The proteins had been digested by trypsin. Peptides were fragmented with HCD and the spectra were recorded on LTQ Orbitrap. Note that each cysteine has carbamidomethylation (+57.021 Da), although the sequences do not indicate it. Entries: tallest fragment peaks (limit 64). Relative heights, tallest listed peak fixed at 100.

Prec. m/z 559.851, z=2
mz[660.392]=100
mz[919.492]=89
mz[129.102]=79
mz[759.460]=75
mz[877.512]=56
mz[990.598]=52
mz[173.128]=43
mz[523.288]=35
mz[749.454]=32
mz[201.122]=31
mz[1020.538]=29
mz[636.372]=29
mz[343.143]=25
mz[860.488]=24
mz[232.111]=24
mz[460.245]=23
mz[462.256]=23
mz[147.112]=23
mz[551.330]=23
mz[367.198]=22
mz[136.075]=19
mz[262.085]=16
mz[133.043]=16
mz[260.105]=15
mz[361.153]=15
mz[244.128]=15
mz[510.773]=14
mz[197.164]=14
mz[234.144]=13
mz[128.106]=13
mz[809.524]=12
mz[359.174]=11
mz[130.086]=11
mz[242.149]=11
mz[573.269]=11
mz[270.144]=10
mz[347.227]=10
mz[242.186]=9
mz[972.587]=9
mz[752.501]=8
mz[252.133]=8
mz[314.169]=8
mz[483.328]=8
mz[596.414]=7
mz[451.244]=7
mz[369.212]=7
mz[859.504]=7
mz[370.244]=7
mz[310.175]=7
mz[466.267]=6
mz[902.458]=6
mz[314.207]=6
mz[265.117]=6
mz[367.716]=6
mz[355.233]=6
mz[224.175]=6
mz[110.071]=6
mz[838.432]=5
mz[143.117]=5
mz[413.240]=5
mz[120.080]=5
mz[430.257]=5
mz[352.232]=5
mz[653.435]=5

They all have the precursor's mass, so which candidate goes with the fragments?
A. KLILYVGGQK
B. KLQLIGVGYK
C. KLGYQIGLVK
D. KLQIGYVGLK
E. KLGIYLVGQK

The answer is B.

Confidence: 0.99
Peak labels: 129.102: y1-H2O, 877.512: y8, 990.598: y9, 523.288: y5, 749.454: y7, 636.372: y6, 860.488: y8-NH3, 147.112: y1, 367.198: y3, 136.075: Imm-Y, 809.524: b8, 130.086: y1-NH3, 242.186: b2, 972.587: b9, 752.501: b7, 483.328: b4, 596.414: b5, 370.244: b3, 310.175: y2, 466.267: y4, 355.233: int(LQL), 224.175: b2-H2O, 352.232: b3-H2O, 653.435: b6
Apparently also in the isolation window: VTCVVVDISK (2+, m/z 560.31): 201.122: b2, 234.144: y2, 347.227: y3, 361.153: b3, 462.256: y4, 660.392: y6, 759.460: y7, 919.492: y8, 1020.538: y9